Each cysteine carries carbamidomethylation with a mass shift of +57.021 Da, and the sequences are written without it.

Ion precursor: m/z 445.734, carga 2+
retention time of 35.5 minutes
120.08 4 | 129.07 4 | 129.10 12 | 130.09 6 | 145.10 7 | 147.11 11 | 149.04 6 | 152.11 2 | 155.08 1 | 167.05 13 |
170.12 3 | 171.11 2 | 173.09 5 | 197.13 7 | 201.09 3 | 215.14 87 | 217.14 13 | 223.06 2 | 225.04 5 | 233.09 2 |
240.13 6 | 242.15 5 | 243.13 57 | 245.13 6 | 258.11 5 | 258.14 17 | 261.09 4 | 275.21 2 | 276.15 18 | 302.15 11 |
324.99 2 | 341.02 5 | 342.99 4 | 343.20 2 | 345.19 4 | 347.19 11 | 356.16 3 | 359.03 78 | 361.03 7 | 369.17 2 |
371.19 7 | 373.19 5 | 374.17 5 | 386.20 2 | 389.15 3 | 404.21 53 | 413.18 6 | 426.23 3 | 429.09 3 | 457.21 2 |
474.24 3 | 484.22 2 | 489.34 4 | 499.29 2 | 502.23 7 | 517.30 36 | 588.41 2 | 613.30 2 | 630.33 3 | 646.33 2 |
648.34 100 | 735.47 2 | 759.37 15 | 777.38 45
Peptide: LEMLGAEK
Confidence in the match: 0.99
Modifications: none; Molecular formula: C38H67N9O13S; Calculated mass: 889.4579 Da; Explained intensity: 73%; Bond coverage: 7 of 7; Source protein: Mediator of RNA polymerase II transcription subunit 20 (MED20, Q9H944); Precursor neutral mass: 889.453 Da; Order not fixed by the main ion series: none
Fragment assignments:
int(GA): 129.07
y1-H2O: 129.10
y1-NH3: 130.09
y1: 147.11
int(LG): 171.11
int(AE-CO): 173.09
int(AE): 201.09
a2: 215.14
int(ML-CO): 217.14
int(EM-CO): 233.09
int(LGA): 242.15
b2: 243.13
int(ML): 245.13
int(GAE): 258.11
y2-H2O: 258.14
int(EM): 261.09
y2: 276.15
int(MLG): 302.15
y3: 347.19
b3-H2O: 356.16
int(LGAE): 371.19
int(MLGA): 373.19
b3: 374.17
y4-H2O: 386.20
y4: 404.21
y5-H2O: 499.29
y5: 517.30
y6-H2O: 630.33
y6: 648.34
y7-H2O: 759.37
y7: 777.38

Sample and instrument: Source organism: Homo sapiens. The sample was digested using trypsin. Fragmentation = HCD.